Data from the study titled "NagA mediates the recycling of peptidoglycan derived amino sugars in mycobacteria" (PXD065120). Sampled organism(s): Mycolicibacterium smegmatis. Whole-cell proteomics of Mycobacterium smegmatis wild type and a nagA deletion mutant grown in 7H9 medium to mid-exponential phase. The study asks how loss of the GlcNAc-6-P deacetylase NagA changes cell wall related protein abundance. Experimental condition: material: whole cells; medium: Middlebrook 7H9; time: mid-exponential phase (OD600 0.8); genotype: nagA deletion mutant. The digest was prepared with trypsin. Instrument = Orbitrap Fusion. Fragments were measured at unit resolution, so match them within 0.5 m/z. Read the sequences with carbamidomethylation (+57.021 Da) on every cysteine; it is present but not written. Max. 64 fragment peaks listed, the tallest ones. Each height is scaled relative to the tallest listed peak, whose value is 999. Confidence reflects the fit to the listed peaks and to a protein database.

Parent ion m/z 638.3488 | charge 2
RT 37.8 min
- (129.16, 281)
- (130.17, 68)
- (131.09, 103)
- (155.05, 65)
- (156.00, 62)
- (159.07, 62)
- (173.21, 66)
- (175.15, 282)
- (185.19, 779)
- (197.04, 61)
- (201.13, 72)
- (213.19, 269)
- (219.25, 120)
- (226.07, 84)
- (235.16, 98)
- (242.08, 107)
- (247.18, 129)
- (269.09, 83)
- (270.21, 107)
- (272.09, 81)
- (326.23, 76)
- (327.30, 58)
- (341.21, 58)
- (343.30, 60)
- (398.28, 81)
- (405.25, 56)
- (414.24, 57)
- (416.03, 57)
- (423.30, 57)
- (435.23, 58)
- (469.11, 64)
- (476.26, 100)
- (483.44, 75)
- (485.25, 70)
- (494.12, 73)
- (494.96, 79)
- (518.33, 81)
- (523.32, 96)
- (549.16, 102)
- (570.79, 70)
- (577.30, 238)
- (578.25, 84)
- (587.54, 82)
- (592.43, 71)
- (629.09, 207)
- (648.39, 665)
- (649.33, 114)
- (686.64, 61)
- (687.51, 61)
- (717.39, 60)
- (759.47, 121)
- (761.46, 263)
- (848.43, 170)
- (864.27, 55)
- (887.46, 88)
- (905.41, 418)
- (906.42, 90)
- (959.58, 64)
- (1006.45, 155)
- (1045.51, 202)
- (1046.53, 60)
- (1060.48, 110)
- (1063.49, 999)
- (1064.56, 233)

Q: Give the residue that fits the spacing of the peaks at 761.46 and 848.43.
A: The residue matching the gap of 86.97 is serine (S), residue mass 87.03.

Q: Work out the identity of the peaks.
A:
175.15 y1 +R
405.25 y3 +TE
476.26 y4 +A
577.30 y5 +T
648.39 y6 +A
761.46 y7 +I
848.43 y8 +S
905.41 y9 +G
1006.45 y10 +T
1063.49 y11 +G
213.19 b2 +VL
270.21 b3 +G
887.46 y9-H2O
1045.51 y11-H2O
523.32 y11-H2O²⁺
185.19 a2
242.08 a3
343.30 a4
578.25 y5+i
649.33 y6+i
906.42 y9+i
1064.56 y11+i

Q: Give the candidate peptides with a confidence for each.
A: VLGTGSIATATER
Chance of being right: 0.99

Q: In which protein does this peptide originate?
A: Copper oxidase (MSMEI_3639, I7G3H1), residues 30 to 42.